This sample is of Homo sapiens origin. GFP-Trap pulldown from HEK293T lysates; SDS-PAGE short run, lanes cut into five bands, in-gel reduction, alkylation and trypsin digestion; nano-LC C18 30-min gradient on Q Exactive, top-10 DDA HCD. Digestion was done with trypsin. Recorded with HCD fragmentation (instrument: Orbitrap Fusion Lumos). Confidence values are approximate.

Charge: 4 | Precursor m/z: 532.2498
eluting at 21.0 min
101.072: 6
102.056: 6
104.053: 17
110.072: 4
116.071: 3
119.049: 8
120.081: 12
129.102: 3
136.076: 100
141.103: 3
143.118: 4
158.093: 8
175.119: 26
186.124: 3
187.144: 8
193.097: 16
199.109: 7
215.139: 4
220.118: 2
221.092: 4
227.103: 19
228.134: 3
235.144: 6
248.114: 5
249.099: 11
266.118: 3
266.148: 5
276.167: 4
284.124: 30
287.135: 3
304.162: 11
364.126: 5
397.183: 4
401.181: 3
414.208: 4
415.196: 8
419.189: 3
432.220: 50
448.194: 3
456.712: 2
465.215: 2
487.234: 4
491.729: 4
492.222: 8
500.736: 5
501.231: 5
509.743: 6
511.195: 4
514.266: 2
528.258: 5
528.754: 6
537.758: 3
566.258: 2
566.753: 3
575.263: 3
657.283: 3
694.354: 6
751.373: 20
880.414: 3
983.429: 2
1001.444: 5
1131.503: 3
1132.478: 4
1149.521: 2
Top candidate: QHDFFK(+57.02)SAMPEGYVQER
Reliability: 70%
Could also be: none
Observed mass: 2124.970 Da
Annotated peaks: a1 = 101.07, imm. E = 102.06, imm. M = 104.05, imm. H = 110.07, imm. F = 120.08, imm. Y = 136.08, y1-NH3 = 158.09, y1 = 175.12, int GY-CO = 193.10, int PE-CO = 199.11, int GY = 221.09, int PE = 227.10, int VQ = 228.13, b2-H2O = 248.11, b2-NH3 = 249.10, y4^2+ = 266.15, int PEG = 284.12, y2-NH3 = 287.14, y2 = 304.16, b3-NH3 = 364.13, y3-H2O = 414.21, y3-NH3 = 415.20, y3 = 432.22, b7-H2O^2+ = 465.22, b8-H2O^2+ = 500.74, b8-NH3^2+ = 501.23, b8^2+ = 509.74, b4-NH3 = 511.20, y4-NH3 = 514.27, b9-H2O^2+ = 566.26, b9-NH3^2+ = 566.75, b9^2+ = 575.26, b5-H2O = 657.28, y5 = 694.35, y6 = 751.37, y7 = 880.41, b8-NH3 = 1001.44, b9-H2O = 1131.50, b9-NH3 = 1132.48, b9 = 1149.52